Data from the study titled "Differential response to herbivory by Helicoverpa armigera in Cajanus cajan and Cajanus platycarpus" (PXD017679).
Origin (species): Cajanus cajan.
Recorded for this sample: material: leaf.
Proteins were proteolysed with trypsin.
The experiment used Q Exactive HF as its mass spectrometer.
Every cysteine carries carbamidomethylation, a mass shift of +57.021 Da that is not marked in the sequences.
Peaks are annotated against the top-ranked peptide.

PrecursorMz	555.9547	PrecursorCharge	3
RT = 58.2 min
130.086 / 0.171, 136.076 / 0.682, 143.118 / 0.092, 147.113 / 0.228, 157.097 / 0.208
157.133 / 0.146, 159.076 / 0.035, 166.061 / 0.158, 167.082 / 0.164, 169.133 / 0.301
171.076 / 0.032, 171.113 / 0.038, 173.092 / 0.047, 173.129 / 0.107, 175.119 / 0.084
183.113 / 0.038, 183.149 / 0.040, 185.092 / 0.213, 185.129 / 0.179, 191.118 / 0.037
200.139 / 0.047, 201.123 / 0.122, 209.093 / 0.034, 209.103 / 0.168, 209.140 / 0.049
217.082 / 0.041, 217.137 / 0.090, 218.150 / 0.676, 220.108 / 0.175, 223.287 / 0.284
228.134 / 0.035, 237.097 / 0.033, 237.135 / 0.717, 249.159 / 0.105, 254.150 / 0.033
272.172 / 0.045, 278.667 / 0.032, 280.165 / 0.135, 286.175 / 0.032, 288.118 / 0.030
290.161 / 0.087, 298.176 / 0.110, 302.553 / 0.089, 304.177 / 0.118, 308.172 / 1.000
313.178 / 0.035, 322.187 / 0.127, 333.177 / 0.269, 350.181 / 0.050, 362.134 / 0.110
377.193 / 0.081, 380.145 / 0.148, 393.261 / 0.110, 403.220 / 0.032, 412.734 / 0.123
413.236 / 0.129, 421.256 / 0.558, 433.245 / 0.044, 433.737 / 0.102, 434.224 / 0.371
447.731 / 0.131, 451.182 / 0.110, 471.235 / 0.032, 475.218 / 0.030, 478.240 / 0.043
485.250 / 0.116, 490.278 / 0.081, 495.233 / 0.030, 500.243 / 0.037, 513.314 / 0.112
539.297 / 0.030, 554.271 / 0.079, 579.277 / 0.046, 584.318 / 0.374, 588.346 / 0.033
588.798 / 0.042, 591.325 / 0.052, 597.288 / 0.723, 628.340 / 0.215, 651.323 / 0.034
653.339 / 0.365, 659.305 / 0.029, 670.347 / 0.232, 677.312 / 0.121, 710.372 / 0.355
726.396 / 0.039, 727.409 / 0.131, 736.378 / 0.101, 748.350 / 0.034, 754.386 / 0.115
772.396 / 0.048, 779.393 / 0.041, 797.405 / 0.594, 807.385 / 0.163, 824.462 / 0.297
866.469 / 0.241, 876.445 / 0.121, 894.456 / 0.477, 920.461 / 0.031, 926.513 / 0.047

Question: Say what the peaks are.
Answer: y1 = 147.113, y2 = 218.150, y3 = 333.177, y4 = 434.224, y5 = 597.288, y6 = 710.372, y7 = 797.405, y8 = 894.456, y8(2+) = 447.731, b2 = 237.135, b3 = 308.172, b4 = 421.256, b5 = 584.318, b7 = 772.396, y1-NH3 = 130.086, y2-H2O = 200.139, y2-NH3 = 201.123, y4-NH3(2+) = 209.103, y5-H2O = 579.277, y7-H2O = 779.393, y8-H2O = 876.445, b3-H2O = 290.161, b6-H2O = 653.339, b7-H2O = 754.386, a2 = 209.140, a4 = 393.261, PS-CO internal = 157.097, AL-CO internal = 157.133, PS-H2O internal = 167.082, PS internal = 185.092, AL internal = 185.129, TD internal = 217.082, PSI-H2O internal = 280.165, TDA internal = 288.118, PSI internal = 298.176, HAL internal = 322.187, YTD-H2O internal = 362.134, YTD internal = 380.145, YTDA internal = 451.182, HALY internal = 485.250, PSIYTD internal = 677.312, Y immonium = 136.076

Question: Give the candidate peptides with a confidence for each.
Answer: VHALYSTPSIYTDAK - very high

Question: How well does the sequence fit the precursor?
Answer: The deviation from the calculated m/z of 555.9543 is +0.8 ppm.